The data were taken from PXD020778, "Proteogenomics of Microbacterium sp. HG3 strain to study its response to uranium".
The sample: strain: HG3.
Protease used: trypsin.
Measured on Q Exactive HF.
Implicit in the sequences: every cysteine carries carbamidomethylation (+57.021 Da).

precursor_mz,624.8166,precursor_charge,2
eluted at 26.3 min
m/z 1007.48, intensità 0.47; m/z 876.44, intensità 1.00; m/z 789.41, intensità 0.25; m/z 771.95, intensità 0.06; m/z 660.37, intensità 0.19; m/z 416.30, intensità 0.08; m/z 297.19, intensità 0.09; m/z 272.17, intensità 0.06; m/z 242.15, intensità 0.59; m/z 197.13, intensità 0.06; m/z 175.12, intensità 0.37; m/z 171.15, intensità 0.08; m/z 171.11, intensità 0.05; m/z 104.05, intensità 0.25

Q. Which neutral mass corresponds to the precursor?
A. M = (m/z − 1.00728) × 2 = 1247.619 Da.

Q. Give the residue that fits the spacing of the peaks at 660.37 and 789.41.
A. The observed gap, 129.04, agrees with the residue mass of glutamate (E), 129.04.

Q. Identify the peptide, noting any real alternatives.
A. AGLMSEEDLKR
Chance of being right: 99%
Close rivals: none in contention

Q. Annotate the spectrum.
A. {"M immonium": 104.05, "int(GL)": 171.11, "y1": 175.12, "b3": 242.15, "y3": 416.30, "y5": 660.37, "y6": 789.41, "y7": 876.44, "y8": 1007.48}

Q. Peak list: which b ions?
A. b3.